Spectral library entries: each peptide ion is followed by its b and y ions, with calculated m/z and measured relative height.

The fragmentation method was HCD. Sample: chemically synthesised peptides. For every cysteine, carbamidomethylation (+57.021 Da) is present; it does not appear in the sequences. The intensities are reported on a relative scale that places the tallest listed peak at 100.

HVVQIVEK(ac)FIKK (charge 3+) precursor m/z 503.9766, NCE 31
147.113 18.0 [y1+]
232.634 14.0 [b4++]
237.135 27.0 [b2+]
275.208 17.0 [y2+]
336.203 11.0 [b3+]
353.237 13.0 [y5++]
388.292 5.0 [y3+]
464.262 100.0 [b4+]
467.292 18.0 [y7++]
535.360 20.0 [y4+]
577.346 84.0 [b5+]
587.863 4.0 [y9++]
637.398 9.0 [y10++]
676.414 10.0 [b6+]
686.932 4.0 [y11++]
705.466 29.0 [y5+]
805.457 13.0 [b7+]
834.508 89.0 [y6+]
933.577 38.0 [y7+]
975.562 4.0 [b8+]
1046.661 14.0 [y8+]
1122.631 8.0 [b9+]

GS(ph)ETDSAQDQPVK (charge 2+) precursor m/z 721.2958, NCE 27
147.113 33.0 [y1+]
225.027 1.0 [b2+]
246.181 5.0 [y2+]
343.234 100.0 [y3+]
455.117 1.0 [b4+]
471.293 25.0 [y4+]
544.765 3.0 [y10++]
570.144 2.0 [b5+]
586.320 41.0 [y5+]
609.286 2.0 [y11++]
714.378 59.0 [y6+]
785.415 56.0 [y7+]
872.447 71.0 [y8+]
987.474 70.0 [y9+]
1088.522 57.0 [y10+]
1099.358 2.0 [b10+]
1217.564 3.0 [y11+]
1295.479 1.0 [b12+]

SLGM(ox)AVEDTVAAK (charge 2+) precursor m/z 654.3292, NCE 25
147.113 13.0 [y1+]
201.123 37.0 [b2+]
218.150 15.0 [y2+]
258.145 27.0 [b3+]
289.187 24.0 [y3+]
388.255 6.0 [y4+]
405.180 39.0 [b4+]
476.217 27.0 [b5+]
489.303 11.0 [y5+]
525.760 26.0 [y10++]
554.271 60.0 [y11++]
575.286 19.0 [b6+]
604.330 24.0 [y6+]
610.813 12.0 [y12++]
704.328 3.0 [b7+]
733.373 100.0 [y7+]
819.355 4.0 [b8+]
832.441 75.0 [y8+]
903.478 94.0 [y9+]
920.403 2.0 [b9+]
1019.471 2.0 [b10+]
1050.514 8.0 [y10+]
1090.509 2.0 [b11+]
1107.535 58.0 [y11+]
1161.546 2.0 [b12+]

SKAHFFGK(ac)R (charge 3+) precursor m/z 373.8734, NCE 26
175.119 17.0 [y1+]
212.619 4.0 [b4++]
275.161 4.0 [y4++]
286.153 9.0 [b5++]
359.687 2.0 [b6++]
402.246 96.0 [y3+]
417.224 35.0 [y6++]
424.230 46.0 [b4+]
452.743 52.0 [y7++]
516.791 25.0 [y8++]
549.314 100.0 [y4+]
571.299 10.0 [b5+]
696.383 82.0 [y5+]
833.442 2.0 [y6+]

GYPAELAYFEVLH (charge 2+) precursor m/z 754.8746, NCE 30
156.077 89.0 [y1+]
221.092 17.0 [b2+]
269.161 53.0 [y2+]
318.145 18.0 [b3+]
368.229 24.0 [y3+]
497.272 20.0 [y4+]
518.225 17.0 [b5+]
631.309 9.0 [b6+]
644.340 44.0 [y5+]
644.832 100.0 [y11++]
807.404 71.0 [y6+]
878.441 93.0 [y7+]
991.525 45.0 [y8+]
1120.567 39.0 [y9+]
1191.604 29.0 [y10+]
1288.657 22.0 [y11+]

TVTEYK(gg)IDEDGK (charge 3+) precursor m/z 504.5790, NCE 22
201.123 23.0 [b2+]
204.134 4.0 [y2+]
302.171 1.0 [b3+]
319.161 2.0 [y3+]
418.711 2.0 [b6++]
431.214 1.0 [b4+]
448.204 3.0 [y4+]
459.730 2.0 [y7++]
541.262 13.0 [y8++]
563.231 13.0 [y5+]
605.783 2.0 [y9++]
656.307 100.0 [y10++]
676.315 13.0 [y6+]
705.841 4.0 [y11++]
836.415 2.0 [b6+]
918.453 3.0 [y7+]
1081.516 4.0 [y8+]

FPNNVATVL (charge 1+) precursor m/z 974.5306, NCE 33
231.170 3.0 [y2+]
245.128 20.0 [b2+]
359.171 23.0 [b3+]
473.214 100.0 [b4+]
572.283 90.0 [b5+]
643.320 34.0 [b6+]
744.367 14.0 [b7+]
827.462 3.0 [y8+]
843.436 6.0 [b8+]

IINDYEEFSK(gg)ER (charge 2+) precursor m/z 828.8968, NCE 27
175.119 13.0 [y1+]
227.175 52.0 [b2+]
304.162 16.0 [y2+]
341.218 17.0 [b3+]
456.245 29.0 [b4+]
519.746 1.0 [y7++]
546.299 18.0 [y3+]
601.278 9.0 [y8++]
619.309 7.0 [b5+]
633.331 53.0 [y4+]
658.791 9.0 [y9++]
715.813 48.0 [y10++]
748.351 5.0 [b6+]
772.355 24.0 [y11++]
780.400 64.0 [y5+]
877.394 5.0 [b7+]
909.442 73.0 [y6+]
1024.462 3.0 [b8+]
1038.485 100.0 [y7+]
1201.548 58.0 [y8+]
1316.575 47.0 [y9+]
1430.618 98.0 [y10+]
1543.702 5.0 [y11+]

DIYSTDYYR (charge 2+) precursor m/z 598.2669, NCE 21
175.119 2.0 [y1+]
229.118 56.0 [b2+]
338.182 3.0 [y2+]
392.182 16.0 [b3+]
479.214 6.0 [b4+]
484.211 50.0 [y7++]
501.246 5.0 [y3+]
580.261 9.0 [b5+]
616.273 11.0 [y4+]
717.320 24.0 [y5+]
804.352 57.0 [y6+]
967.416 100.0 [y7+]